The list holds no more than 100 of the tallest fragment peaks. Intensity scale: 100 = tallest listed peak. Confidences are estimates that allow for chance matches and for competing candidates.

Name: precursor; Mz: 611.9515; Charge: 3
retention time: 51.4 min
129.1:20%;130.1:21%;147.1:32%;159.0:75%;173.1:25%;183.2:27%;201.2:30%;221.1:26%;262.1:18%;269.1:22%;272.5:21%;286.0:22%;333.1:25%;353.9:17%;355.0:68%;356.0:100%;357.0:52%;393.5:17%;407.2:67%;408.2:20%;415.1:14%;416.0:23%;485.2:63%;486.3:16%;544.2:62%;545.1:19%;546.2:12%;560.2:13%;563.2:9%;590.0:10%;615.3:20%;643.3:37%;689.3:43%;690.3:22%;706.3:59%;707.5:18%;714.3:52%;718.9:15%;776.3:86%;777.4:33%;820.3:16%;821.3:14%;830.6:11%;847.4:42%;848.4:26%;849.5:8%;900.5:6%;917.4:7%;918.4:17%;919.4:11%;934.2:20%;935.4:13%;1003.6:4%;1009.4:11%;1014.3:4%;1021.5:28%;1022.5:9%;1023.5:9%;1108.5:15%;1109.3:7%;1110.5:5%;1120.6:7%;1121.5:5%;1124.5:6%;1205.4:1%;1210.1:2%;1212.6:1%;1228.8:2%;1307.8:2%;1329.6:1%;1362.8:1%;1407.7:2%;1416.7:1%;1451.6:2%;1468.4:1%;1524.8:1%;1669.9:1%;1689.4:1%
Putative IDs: {"HMFQVAWNNPSDPYK": "confident, 99%"}
Molecular formula: C84H116N22O23S
Precursor error: +1.2 ppm
Share of listed intensity explained: 40%
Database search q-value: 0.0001
Source protein: acetyl-CoA carboxylase (LOC108715603, A0A1L8HZX3)
Taxon: Xenopus laevis
Measured neutral mass: 1832.833 Da
Explained peaks: 129.1 y1-18, 130.1 y1-17, 147.1 y1, 159.0 imm(W), 262.1 y4^2+, 269.1 b2, 272.5 b4^2+, 353.9 y6^2+, 407.2 y3, 408.2 y3 M+1, 416.0 b3, 544.2 b4, 545.1 b4 M+1, 615.3 a5, 643.3 b5, 706.3 y6, 714.3 b6 or b12^2+, 820.3 y7, 900.5 b7, 917.4 y8-17, 934.2 y8, 935.4 y8 M+1, 1014.3 b8, 1120.6 y9, 1121.5 y9 M+1

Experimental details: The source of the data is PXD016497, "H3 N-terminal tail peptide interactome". The origin of the sample is Xenopus laevis. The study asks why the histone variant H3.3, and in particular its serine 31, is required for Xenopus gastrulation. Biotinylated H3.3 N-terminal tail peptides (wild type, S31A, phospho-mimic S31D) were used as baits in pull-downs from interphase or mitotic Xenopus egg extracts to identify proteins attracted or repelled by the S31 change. Experimental condition: material: egg extract; extract: biotinylated H3.3 N-terminal tail peptide pull-down, streptavidin beads. The protease used was trypsin. The instrument in this experiment was Orbitrap Fusion; ions were fragmented by HCD. Fragments were measured at unit resolution, so match them within 0.5 m/z.